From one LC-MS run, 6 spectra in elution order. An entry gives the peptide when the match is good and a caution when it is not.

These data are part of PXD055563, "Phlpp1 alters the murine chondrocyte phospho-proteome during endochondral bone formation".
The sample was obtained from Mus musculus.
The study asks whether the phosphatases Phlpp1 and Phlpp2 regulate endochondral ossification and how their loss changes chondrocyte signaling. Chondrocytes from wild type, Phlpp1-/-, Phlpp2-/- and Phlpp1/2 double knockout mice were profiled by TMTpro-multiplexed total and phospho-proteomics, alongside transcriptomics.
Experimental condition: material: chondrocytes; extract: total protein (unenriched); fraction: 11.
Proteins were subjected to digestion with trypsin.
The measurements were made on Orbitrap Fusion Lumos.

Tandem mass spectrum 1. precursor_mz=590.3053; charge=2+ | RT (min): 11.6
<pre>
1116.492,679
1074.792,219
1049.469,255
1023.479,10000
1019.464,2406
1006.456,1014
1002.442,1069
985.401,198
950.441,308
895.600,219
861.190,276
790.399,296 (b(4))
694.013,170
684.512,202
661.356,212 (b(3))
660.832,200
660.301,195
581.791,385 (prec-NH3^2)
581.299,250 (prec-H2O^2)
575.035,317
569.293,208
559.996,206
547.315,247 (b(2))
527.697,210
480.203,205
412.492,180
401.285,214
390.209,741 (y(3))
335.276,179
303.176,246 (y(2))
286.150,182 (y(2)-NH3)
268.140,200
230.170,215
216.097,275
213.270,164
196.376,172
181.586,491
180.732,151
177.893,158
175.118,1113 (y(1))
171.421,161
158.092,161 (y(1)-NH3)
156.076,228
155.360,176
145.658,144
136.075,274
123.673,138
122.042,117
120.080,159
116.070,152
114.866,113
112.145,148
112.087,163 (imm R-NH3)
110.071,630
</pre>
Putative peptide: [TMTpro]-NQNESQR
Confidence: medium

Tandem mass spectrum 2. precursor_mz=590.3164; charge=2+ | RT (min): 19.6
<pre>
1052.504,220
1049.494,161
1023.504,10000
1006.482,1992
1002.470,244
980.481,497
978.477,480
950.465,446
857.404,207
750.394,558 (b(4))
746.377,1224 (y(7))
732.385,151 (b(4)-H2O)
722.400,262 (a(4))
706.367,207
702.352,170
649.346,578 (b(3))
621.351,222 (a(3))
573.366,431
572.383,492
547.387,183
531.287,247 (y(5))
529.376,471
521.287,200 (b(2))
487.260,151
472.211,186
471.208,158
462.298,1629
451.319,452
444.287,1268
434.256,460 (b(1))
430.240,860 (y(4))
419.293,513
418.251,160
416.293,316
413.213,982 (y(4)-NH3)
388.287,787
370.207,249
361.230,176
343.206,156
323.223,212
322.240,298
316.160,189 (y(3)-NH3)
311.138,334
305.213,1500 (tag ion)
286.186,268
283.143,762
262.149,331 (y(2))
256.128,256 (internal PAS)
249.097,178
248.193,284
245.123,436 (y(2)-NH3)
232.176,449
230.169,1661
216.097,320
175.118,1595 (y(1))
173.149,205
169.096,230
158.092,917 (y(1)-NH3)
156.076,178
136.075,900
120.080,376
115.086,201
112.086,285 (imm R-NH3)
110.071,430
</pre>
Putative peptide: [TMTpro]-ESQTPASR
Confidence: fairly high
Elemental formula: C42[13C]7H83N13[15N]2O18
Theoretical neutral mass: 1178.6216 Da

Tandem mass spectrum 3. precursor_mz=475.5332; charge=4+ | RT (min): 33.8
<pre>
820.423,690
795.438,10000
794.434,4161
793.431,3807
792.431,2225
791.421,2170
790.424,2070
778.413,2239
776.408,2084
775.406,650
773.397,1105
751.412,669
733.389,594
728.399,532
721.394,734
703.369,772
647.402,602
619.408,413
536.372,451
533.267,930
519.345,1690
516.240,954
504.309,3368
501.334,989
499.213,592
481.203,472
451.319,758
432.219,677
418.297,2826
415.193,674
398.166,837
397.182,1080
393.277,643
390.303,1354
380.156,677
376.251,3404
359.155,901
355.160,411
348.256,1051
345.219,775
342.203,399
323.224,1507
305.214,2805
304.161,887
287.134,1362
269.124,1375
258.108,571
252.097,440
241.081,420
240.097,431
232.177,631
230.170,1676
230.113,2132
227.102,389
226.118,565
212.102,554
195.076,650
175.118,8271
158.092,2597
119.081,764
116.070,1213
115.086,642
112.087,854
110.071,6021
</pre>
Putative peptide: unknown

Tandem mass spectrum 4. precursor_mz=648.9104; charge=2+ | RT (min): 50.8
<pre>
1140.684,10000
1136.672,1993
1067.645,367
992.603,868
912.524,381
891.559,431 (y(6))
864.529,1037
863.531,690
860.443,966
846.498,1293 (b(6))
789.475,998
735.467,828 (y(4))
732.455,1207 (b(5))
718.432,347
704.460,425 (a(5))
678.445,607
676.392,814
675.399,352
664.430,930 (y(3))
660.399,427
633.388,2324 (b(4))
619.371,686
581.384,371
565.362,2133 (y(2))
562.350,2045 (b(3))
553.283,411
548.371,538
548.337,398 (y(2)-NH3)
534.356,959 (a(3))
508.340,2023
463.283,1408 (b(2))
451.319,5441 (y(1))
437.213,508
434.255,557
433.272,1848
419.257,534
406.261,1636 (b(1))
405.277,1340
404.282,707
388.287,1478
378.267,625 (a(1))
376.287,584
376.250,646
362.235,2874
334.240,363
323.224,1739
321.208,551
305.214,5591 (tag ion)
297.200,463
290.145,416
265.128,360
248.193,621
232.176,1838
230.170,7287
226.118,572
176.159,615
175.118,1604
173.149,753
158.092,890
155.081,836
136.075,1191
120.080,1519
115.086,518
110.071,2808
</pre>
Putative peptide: [TMTpro]-TGVAVNK[TMTpro]
Confidence: fairly high
Elemental formula: C45[13C]14H103N11[15N]4O16
Theoretical neutral mass: 1295.8058 Da

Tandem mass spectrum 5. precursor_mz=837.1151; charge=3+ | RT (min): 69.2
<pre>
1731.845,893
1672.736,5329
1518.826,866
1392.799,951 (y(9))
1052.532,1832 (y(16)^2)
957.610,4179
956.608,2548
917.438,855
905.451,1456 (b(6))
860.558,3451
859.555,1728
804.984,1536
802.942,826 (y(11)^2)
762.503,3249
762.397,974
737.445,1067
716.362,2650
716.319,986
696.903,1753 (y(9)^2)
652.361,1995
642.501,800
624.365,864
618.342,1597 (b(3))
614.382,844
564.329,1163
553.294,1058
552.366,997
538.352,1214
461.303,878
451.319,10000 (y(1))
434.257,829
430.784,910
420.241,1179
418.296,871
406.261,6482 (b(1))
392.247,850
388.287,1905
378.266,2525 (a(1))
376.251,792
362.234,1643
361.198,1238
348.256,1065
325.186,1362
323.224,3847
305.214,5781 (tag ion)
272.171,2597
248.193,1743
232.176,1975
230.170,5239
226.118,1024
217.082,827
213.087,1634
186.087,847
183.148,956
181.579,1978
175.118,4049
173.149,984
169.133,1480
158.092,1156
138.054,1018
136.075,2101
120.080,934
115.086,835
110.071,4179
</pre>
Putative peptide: [TMTpro]-TPDSEAPDVESREDLIK[TMTpro]
Confidence: low

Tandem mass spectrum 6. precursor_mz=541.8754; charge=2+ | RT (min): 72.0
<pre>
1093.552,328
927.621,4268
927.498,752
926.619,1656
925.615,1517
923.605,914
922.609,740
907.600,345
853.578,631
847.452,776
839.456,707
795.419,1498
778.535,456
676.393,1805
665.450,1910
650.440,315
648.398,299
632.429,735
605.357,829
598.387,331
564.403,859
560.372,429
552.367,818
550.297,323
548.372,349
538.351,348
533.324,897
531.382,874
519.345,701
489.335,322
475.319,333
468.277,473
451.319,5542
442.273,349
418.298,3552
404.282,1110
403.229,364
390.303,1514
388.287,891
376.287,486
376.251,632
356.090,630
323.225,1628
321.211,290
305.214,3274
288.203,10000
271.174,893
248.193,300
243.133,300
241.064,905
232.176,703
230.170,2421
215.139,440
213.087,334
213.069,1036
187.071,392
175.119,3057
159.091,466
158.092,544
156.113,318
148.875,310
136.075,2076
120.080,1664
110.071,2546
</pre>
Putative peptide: no peptide assigned